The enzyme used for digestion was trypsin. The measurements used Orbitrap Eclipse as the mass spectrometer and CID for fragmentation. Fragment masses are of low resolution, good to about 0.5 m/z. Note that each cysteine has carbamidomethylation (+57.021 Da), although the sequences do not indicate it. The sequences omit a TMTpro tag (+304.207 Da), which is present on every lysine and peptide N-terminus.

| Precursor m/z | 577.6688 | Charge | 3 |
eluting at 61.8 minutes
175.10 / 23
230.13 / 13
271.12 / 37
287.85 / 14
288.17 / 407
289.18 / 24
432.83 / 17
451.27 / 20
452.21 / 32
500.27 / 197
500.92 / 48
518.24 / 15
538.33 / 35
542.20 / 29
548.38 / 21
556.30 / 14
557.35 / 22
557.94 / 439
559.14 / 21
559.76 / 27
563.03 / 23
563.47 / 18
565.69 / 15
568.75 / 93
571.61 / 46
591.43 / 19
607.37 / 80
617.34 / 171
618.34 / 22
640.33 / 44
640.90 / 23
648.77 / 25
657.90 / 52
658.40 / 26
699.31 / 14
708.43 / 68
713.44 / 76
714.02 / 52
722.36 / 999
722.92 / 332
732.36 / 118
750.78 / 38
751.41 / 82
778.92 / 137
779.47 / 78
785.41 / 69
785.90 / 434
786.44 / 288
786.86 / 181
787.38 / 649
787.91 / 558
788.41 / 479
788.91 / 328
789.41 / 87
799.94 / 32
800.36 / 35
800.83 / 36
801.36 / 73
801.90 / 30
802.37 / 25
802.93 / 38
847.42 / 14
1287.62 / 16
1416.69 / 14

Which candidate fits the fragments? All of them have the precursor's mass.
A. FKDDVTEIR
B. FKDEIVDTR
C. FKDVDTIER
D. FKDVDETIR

A, namely FKDDVTEIR. The b and y ions that match come to 14 for A, 7 for B, 11 for C and 11 for D.

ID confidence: 99%
Assigned peaks:
175.10,y1+
271.12,y2-NH3+
288.17,y2+
452.21,b1+
500.27,b3++ or y4-H2O+
518.24,y4+
557.94,b4++
607.37,b5++
617.34,y5+
618.34,y5+ isotope
640.33,y8++
657.90,b6++
713.44,b7-H2O++
722.36,b7++
732.36,y6+
778.92,b8++
847.42,y7+